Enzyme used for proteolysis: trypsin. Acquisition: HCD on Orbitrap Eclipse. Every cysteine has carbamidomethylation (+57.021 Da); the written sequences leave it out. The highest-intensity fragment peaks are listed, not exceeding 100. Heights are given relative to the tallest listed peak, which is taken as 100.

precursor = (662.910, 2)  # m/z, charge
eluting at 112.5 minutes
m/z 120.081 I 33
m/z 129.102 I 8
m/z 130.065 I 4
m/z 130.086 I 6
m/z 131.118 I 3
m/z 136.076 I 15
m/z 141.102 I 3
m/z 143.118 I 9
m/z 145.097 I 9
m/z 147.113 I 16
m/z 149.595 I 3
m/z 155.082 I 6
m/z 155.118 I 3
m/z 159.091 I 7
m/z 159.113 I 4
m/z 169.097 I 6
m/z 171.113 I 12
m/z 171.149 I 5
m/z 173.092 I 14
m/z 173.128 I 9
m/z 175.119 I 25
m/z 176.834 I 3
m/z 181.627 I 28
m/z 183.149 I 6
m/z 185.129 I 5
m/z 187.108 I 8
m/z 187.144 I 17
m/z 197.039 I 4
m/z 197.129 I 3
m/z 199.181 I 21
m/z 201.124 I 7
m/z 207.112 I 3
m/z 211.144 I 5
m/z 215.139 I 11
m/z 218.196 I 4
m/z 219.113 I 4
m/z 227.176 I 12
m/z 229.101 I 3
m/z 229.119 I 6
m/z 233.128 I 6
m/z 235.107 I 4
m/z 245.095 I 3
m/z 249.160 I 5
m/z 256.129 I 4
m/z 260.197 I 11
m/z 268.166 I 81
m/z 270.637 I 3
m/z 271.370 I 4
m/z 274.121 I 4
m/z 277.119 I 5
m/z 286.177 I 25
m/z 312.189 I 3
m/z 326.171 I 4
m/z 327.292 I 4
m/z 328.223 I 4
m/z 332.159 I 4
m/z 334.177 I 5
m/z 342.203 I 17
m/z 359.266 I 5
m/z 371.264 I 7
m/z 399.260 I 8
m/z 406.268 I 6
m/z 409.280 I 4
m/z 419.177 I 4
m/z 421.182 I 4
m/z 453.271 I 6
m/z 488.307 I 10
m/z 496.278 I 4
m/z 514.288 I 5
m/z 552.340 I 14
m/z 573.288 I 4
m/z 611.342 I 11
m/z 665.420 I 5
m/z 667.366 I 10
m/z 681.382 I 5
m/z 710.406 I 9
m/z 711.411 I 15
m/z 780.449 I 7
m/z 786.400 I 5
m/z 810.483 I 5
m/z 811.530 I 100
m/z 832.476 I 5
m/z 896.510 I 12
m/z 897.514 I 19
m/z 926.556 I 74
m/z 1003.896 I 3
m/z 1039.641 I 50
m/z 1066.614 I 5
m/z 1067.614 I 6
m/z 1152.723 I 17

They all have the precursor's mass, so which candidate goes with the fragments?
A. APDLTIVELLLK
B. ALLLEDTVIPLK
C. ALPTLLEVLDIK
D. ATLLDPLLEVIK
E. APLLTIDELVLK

Option: D; peptide: ATLLDPLLEVIK. b and y ion matches: 5 for A, 3 for B, 4 for C, 14 for D and 4 for E.

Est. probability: 99%
Peak identities: 129.102 (y1-H2O); 130.086 (y1-NH3); 145.097 (a2); 147.113 (y1); 155.082 (b2-H2O); 173.092 (b2); 183.149 (int. PL-CO); 187.144 (int. TL-CO); 197.129 (int. TL-H2O); 199.181 (int. LL-CO); 201.124 (int. LD-CO); 211.144 (int. PL); 215.139 (int. TL); 227.176 (int. LL); 229.119 (int. LD); 260.197 (y2); 268.166 (b3-H2O); 286.177 (b3); 326.171 (int. LDP); 328.223 (int. TLL); 342.203 (int. LLD); 359.266 (y3); 371.264 (a4); 399.260 (b4); 406.268 (y7++); 453.271 (int. PLLE); 488.307 (y4); 496.278 (b5-H2O); 514.288 (b5); 552.340 (int. PLLEV); 611.342 (b6); 665.420 (int. PLLEVI); 811.530 (y7); 926.556 (y8); 1039.641 (y9); 1152.723 (y10)
Likely also present: VASSDLVNMGISVVSYTLK (3+, m/z 661.69): 171.113 (b2); 573.288 (b6); 710.406 (y6); 786.400 (b8); 896.510 (y8); 1066.614 (y10)